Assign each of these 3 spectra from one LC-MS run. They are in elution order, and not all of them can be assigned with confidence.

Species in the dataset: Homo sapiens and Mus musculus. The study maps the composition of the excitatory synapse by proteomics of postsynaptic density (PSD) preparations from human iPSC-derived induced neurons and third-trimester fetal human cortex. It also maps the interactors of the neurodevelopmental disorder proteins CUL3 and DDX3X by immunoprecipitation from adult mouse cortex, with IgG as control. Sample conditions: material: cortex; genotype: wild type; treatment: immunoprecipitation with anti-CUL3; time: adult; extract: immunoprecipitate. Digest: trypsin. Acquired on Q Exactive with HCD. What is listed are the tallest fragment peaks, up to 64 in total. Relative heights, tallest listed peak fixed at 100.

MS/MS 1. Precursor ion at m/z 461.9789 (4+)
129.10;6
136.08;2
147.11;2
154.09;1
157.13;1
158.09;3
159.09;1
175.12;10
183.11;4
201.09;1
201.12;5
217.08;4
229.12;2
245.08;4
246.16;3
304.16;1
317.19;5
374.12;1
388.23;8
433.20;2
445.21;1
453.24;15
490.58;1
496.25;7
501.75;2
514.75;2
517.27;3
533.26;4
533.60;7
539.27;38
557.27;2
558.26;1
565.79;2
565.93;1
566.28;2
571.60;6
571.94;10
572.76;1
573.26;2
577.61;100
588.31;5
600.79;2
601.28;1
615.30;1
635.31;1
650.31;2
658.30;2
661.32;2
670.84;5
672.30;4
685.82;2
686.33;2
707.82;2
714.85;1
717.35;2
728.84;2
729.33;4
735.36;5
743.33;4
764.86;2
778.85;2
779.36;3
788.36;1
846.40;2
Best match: LDEEARQREEAEAAAR with an M+1 precursor
Reliability: 98%
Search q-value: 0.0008
Observed mass: 1843.886 Da (M+1 peak)
Order taken from the database: A5-R6
Explained peaks:
129.10;6 [unknown]
136.08;2 [unknown]
147.11;2 [unknown]
154.09;1 [unknown]
157.13;1 [unknown]
158.09;3 [y1-NH3]
159.09;1 [unknown]
175.12;10 [y1]
183.11;4 [unknown]
201.09;1 [int(EA)]
201.12;5 [a2]
217.08;4 [int(DE-CO)]
229.12;2 [b2]
245.08;4 [int(DE)]
246.16;3 [y2]
304.16;1 [unknown]
317.19;5 [y3]
374.12;1 [int(DEE)]
388.23;8 [y4]
433.20;2 [unknown]
445.21;1 [unknown]
453.24;15 [y12(3+)]
490.58;1 [unknown]
496.25;7 [y13(3+)]
501.75;2 [y9(2+)]
514.75;2 [unknown]
517.27;3 [y5]
533.26;4 [unknown]
533.60;7 [unknown]
539.27;38 [y14(3+)]
557.27;2 [unknown]
558.26;1 [unknown]
565.79;2 [y10(2+)]
565.93;1 [unknown]
566.28;2 [unknown]
571.60;6 [unknown]
571.94;10 [unknown]
572.76;1 [unknown]
573.26;2 [unknown]
577.61;100 [y15(3+)]
588.31;5 [y6]
600.79;2 [unknown]
601.28;1 [unknown]
615.30;1 [unknown]
635.31;1 [unknown]
650.31;2 [unknown]
658.30;2 [unknown]
661.32;2 [unknown]
670.84;5 [y12-NH3(2+)]
672.30;4 [unknown]
685.82;2 [unknown]
686.33;2 [unknown]
707.82;2 [unknown]
714.85;1 [unknown]
717.35;2 [y7]
728.84;2 [b12(2+)]
729.33;4 [b12(2+) isotope]
735.36;5 [y13-NH3(2+)]
743.33;4 [unknown]
764.86;2 [unknown]
778.85;2 [unknown]
779.36;3 [unknown]
788.36;1 [unknown]
846.40;2 [y8]

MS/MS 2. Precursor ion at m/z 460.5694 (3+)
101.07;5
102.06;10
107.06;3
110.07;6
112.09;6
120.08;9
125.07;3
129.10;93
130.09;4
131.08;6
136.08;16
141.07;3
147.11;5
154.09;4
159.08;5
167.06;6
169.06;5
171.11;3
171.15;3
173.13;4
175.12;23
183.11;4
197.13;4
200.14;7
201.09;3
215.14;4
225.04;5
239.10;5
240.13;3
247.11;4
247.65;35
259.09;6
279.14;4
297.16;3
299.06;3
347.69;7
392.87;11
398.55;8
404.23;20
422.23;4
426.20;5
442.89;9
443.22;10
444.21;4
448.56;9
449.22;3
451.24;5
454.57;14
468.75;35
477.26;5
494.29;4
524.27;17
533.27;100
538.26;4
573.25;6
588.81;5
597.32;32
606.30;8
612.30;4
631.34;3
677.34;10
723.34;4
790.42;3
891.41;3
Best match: [Formyl]-SAKEEIAEYRR
Reliability: 80%
Other possibilities: S[Formyl]AKEEIAEYRR - 10%
Observed mass: 1378.686 Da
Explained peaks (top candidate):
101.07;5 [unknown]
102.06;10 [immonium E]
107.06;3 [unknown]
110.07;6 [unknown]
112.09;6 [immonium R-NH3]
120.08;9 [unknown]
125.07;3 [unknown]
129.10;93 [unknown]
130.09;4 [unknown]
131.08;6 [unknown]
136.08;16 [immonium Y]
141.07;3 [unknown]
147.11;5 [unknown]
154.09;4 [unknown]
159.08;5 [a2]
167.06;6 [unknown]
169.06;5 [b2-H2O]
171.11;3 [unknown]
171.15;3 [unknown]
173.13;4 [unknown]
175.12;23 [y1]
183.11;4 [unknown]
197.13;4 [unknown]
200.14;7 [int(AK)]
201.09;3 [int(AE)]
215.14;4 [unknown]
225.04;5 [unknown]
239.10;5 [unknown]
240.13;3 [unknown]
247.11;4 [unknown]
247.65;35 [y3(2+)]
259.09;6 [int(EE)]
279.14;4 [unknown]
297.16;3 [b3-H2O]
299.06;3 [unknown]
347.69;7 [y5(2+)]
392.87;11 [unknown]
398.55;8 [y9(3+)]
404.23;20 [y6(2+)]
422.23;4 [y10(3+)]
426.20;5 [b4-H2O]
442.89;9 [unknown]
443.22;10 [unknown]
444.21;4 [b4]
448.56;9 [unknown]
449.22;3 [unknown]
451.24;5 [unknown]
454.57;14 [precursor-H2O(3+)]
468.75;35 [y7(2+)]
477.26;5 [unknown]
494.29;4 [y3]
524.27;17 [y8-H2O(2+)]
533.27;100 [y8(2+)]
538.26;4 [unknown]
573.25;6 [b5]
588.81;5 [y9-NH3(2+)]
597.32;32 [y9(2+)]
606.30;8 [y4-NH3]
612.30;4 [unknown]
631.34;3 [unknown]
677.34;10 [y5-NH3]
723.34;4 [unknown]
790.42;3 [y6-NH3]
891.41;3 [unknown]

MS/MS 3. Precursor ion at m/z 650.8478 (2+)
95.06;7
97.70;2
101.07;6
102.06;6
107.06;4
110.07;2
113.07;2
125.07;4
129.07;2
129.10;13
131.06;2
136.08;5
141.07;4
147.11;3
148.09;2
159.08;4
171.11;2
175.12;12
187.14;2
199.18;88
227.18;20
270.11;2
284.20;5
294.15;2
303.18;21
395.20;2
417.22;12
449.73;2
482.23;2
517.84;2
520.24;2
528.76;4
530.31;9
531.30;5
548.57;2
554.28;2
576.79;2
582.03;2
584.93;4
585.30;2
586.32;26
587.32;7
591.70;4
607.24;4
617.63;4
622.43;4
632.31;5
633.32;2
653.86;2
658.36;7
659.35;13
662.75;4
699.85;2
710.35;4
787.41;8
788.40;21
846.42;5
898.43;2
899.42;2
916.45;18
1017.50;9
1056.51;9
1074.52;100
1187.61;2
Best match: IIGTQEQ[Deamidated]LNQR
Reliability: 95%
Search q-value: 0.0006
Observed mass: 1299.681 Da
Order taken from the database: none
Explained peaks:
95.06;7 [unknown]
97.70;2 [unknown]
101.07;6 [immonium Q]
102.06;6 [immonium E]
107.06;4 [unknown]
110.07;2 [unknown]
113.07;2 [unknown]
125.07;4 [unknown]
129.07;2 [unknown]
129.10;13 [unknown]
131.06;2 [unknown]
136.08;5 [unknown]
141.07;4 [int(GT-H2O)]
147.11;3 [unknown]
148.09;2 [unknown]
159.08;4 [int(GT)]
171.11;2 [int(IG)]
175.12;12 [y1]
187.14;2 [unknown]
199.18;88 [a2]
227.18;20 [b2]
270.11;2 [unknown]
284.20;5 [b3]
294.15;2 [unknown]
303.18;21 [y2]
395.20;2 [unknown]
417.22;12 [y3]
449.73;2 [y7-H2O(2+)]
482.23;2 [unknown]
517.84;2 [unknown]
520.24;2 [unknown]
528.76;4 [y9-H2O(2+)]
530.31;9 [y4]
531.30;5 [unknown]
548.57;2 [unknown]
554.28;2 [unknown]
576.79;2 [unknown]
582.03;2 [unknown]
584.93;4 [unknown]
585.30;2 [y10-H2O(2+)]
586.32;26 [unknown]
587.32;7 [unknown]
591.70;4 [unknown]
607.24;4 [unknown]
617.63;4 [unknown]
622.43;4 [unknown]
632.31;5 [unknown]
633.32;2 [unknown]
653.86;2 [unknown]
658.36;7 [unknown]
659.35;13 [y5]
662.75;4 [unknown]
699.85;2 [unknown]
710.35;4 [unknown]
787.41;8 [unknown]
788.40;21 [y6]
846.42;5 [unknown]
898.43;2 [unknown]
899.42;2 [y7-NH3]
916.45;18 [y7]
1017.50;9 [y8]
1056.51;9 [y9-H2O]
1074.52;100 [y9]
1187.61;2 [y10]